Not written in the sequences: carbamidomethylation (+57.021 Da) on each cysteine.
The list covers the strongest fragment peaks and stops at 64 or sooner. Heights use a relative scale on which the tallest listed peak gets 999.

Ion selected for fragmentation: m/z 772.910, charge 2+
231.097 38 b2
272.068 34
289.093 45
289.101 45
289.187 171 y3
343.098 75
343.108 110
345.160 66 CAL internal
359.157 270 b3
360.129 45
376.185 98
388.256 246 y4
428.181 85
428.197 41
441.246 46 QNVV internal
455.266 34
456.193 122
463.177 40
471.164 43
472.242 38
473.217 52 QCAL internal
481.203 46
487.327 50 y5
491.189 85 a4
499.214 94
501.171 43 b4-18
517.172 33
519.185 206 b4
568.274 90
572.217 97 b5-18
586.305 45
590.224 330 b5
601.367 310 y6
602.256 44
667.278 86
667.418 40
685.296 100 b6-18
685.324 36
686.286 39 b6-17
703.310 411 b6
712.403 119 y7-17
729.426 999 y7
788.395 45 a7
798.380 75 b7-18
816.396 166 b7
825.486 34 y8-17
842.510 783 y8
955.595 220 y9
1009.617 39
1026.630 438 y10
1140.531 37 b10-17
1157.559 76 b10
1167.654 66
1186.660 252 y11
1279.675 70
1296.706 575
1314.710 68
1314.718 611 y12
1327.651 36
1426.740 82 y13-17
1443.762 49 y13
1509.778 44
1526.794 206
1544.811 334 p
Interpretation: TEQCALIQNVVAAK (prob. 0.99)
Modifications: only the fixed ones | Bonds covered: 11 of 13 | Protein: Invasion associated locus B family protein (BruAb1_0488, Q57EQ1) | Position in protein: 79-92 | Protein's organism: Brucella abortus | Precursor neutral mass: 1543.805 Da

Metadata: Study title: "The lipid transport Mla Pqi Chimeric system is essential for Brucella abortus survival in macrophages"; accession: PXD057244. The sample was sourced from Brucella abortus. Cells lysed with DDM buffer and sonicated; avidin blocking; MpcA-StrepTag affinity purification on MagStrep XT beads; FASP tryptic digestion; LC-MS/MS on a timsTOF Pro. Experimental condition: material: cell lysate; extract: Strep-tag affinity pull-down of MpcA (MagStrep XT beads). The digest was prepared with trypsin. Measurements were performed with timsTOF Pro as the instrument.